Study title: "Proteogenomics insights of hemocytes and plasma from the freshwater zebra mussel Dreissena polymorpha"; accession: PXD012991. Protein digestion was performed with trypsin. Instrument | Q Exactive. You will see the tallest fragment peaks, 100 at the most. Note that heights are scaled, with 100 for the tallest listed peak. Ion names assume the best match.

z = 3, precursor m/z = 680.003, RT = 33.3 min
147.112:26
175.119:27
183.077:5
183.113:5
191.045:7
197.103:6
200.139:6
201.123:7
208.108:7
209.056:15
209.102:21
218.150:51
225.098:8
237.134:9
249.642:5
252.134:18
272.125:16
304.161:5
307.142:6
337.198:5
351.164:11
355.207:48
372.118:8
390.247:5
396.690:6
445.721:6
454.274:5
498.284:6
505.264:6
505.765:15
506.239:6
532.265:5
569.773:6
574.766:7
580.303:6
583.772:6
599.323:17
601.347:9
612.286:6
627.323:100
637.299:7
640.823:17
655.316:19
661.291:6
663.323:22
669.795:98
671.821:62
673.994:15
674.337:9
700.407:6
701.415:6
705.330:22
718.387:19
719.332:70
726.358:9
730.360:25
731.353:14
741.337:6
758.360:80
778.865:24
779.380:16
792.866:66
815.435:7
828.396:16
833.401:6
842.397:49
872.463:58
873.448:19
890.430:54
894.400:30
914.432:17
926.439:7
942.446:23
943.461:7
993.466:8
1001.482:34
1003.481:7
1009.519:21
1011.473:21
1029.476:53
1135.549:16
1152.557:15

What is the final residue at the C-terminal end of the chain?
Lysine [K].

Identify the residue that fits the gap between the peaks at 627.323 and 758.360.
For a gap of 131.037, the match is methionine (M), with residue mass 131.040.

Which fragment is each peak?
147.112 y1 +K; 218.150 y2 +A; 355.207 y3 +H; 454.274 y4 +V; 601.347 y5 +F; 700.407 y6 +V; 815.435 y7 +D; 872.463 y8 +G; 1009.519 y9 +H; 505.264 y9++; 640.823 y12++ +PSS; 249.642 b5++; 627.323 b6 +E; 758.360 b7 +M; 942.446 b9 +PS; 1029.476 b10 +S; 583.772 b11++ +H; 612.286 b12++ +G; 669.795 b13++ +D; 719.332 b14++ +V; 792.866 b15++ +F; 842.397 b16++ +V; 200.139 y2-H2O; 201.123 y2-NH3; 337.198 y3-H2O; 197.103 b2-NH3; 741.337 b7-NH3; 1011.473 b10-H2O; 506.239 b10-H2O++; 574.766 b11-H2O++; 833.401 b16-H2O++; 599.323 a6; 1001.482 a10; 673.994 parent-H2O+++; 209.102 internal-HA; 225.098 internal-SH; 237.134 internal-VH; 272.125 internal-PSS

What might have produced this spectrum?
RGNLGEMPSSHGDVFVHAK
Probability: 99%

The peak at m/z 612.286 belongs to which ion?
At m/z 612.286 the ion is b12++, which denotes the first 12 residues (RGNLGEMPSSHG), charge 2+.

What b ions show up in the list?
b5, b6, b7, b9, b10, b11, b12, b13, b14, b15 and b16.

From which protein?
Dyp-type peroxidase C-terminal domain-containing protein (DPMN_065845, A0A9D4BSD4), residues 164 to 182.

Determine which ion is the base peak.
The peak at m/z 627.323 is assigned to b6, which represents the first 6 residues (RGNLGE), charge 1+.